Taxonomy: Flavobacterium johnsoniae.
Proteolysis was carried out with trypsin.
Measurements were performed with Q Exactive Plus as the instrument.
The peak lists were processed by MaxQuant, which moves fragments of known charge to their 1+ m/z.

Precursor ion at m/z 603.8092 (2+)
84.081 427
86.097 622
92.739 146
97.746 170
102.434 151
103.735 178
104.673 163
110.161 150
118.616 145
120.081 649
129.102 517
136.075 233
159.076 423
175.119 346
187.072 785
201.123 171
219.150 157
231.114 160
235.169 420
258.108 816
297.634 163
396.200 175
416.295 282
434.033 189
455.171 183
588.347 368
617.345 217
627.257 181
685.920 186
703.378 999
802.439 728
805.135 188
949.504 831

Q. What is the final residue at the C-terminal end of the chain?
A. R (arginine).

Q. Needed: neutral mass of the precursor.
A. Neutral mass = 2 × (m/z − 1.00728) = 1205.604 Da.

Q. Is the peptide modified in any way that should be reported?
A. Negative.

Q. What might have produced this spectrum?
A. DAAFVDGDKIR, confident

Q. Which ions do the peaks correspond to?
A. 84.081 = immonium K-NH3 | 86.097 = immonium L/I | 120.081 = immonium F | 159.076 = a2 | 175.119 = y1 | 187.072 = b2 | 258.108 = b3 | 416.295 = y3 | 588.347 = y5 | 703.378 = y6 | 802.439 = y7 | 949.504 = y8

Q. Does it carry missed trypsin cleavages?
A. The enzyme failed to cut after K9, giving a count of 1.

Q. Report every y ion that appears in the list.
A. y1, y3, y5, y6, y7 and y8.

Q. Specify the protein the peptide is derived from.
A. Secreted protein (BKM63_15795, A0A1J7CHU9), residues 108 to 118; the same sequence is also encoded elsewhere (other genes: 1).